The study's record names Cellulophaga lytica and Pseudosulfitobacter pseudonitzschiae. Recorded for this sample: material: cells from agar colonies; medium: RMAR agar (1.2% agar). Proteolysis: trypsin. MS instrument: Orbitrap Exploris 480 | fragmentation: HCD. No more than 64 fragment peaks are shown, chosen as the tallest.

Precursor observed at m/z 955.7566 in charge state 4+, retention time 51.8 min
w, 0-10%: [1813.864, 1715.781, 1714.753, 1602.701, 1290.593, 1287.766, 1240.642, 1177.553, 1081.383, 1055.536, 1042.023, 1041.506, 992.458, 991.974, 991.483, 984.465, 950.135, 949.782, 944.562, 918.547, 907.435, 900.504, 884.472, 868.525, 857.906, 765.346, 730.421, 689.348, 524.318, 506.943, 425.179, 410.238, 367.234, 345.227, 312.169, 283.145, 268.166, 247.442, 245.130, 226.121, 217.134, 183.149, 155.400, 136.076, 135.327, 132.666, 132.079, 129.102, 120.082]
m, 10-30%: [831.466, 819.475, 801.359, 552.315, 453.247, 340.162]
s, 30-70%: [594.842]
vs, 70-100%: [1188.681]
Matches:
- YFNPMGAHPSAEIGELPIGVPQNLVPFITQTGVGLR (90%)
Formula: C175H271N45O49S | Mass error: +4.1 ppm | Explained intensity: 60% | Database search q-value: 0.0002 | Source protein: UDP-glucose 4-epimerase (Celly_1621, F0RAA1) | Position in protein: 178-213
Peak labels: y11 at 1188.681, y11^2 at 594.842, internal-PQN at 340.162, y8 at 831.466, internal-PQNL at 453.247, internal-PQNLV at 552.315, b15^2 at 801.359, internal-PQ at 226.121, internal-PIG at 268.166, a2 at 283.145, internal-PIGV at 367.234, Y immonium at 136.076, internal-PF-CO at 217.134, b16^2 at 857.906, y9 at 944.562, y12 at 1287.766, y3 at 345.227, b19^2 at 991.483, b3 at 425.179, internal-PF at 245.130, F immonium at 120.082, y7 at 730.421